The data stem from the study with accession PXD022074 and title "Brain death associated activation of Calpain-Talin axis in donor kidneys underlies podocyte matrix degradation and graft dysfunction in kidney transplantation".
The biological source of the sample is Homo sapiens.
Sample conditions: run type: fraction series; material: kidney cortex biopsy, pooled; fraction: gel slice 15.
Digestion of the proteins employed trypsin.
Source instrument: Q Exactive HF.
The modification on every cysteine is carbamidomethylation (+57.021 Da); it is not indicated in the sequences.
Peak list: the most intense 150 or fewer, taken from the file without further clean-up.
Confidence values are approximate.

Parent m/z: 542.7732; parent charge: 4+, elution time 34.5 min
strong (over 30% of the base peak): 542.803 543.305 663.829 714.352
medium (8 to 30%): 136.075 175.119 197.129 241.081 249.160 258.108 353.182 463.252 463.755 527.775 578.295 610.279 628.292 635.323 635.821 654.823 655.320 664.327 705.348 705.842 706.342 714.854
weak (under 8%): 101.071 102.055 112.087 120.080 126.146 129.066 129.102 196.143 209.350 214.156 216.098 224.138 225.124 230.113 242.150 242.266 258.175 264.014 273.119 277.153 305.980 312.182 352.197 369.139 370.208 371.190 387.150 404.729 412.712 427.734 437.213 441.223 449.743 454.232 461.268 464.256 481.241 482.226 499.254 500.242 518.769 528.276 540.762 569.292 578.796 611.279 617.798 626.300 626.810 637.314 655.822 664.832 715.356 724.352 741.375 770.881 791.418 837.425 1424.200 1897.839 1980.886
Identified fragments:
175.119	y1
441.223	y3
371.190	y6^2
427.734	y7^2
463.252	y8^2
527.775	y9^2
578.295	y10^2
635.323	y11^2
663.829	y12^2
714.352	y13^2
242.150	b2
370.208	b3
499.254	b4
628.292	b5
741.375	b6
637.314	y5-NH3
837.425	y7-NH3
518.769	y9-H2O^2
569.292	y10-H2O^2
626.810	y11-NH3^2
654.823	y12-H2O^2
655.320	y12-NH3^2
705.348	y13-H2O^2
705.842	y13-NH3^2
224.138	b2-H2O
225.124	b2-NH3
352.197	b3-H2O
353.182	b3-NH3
481.241	b4-H2O
482.226	b4-NH3
610.279	b5-H2O
724.352	b6-NH3
101.071	a1
214.156	a2
216.098	internal NT
230.113	internal QE-CO
258.108	internal QE
273.119	internal TGN
369.139	internal QEE-H2O
387.150	internal QEE
102.055	immonium E
112.087	immonium R-NH3
463.755	y8^2 isotope
464.256	y8^2 2nd isotope
528.276	y9^2 isotope
578.796	y10^2 isotope
611.279	b5-H2O isotope
635.821	y11^2 isotope
655.822	y12-NH3^2 isotope
664.327	y12^2 isotope
664.832	y12^2 2nd isotope
706.342	y13-NH3^2 isotope
714.854	y13^2 isotope
715.356	y13^2 2nd isotope
Peptide: QIQEEITGNTEALSGRHER, probability 99%
Mods: none
Cleavages seen: 14 of 18
Protein: Alpha-parvin (PARVA, Q9NVD7)
Species: Homo sapiens
Order taken from the database: Q1-I2, S14-R16, H17-E18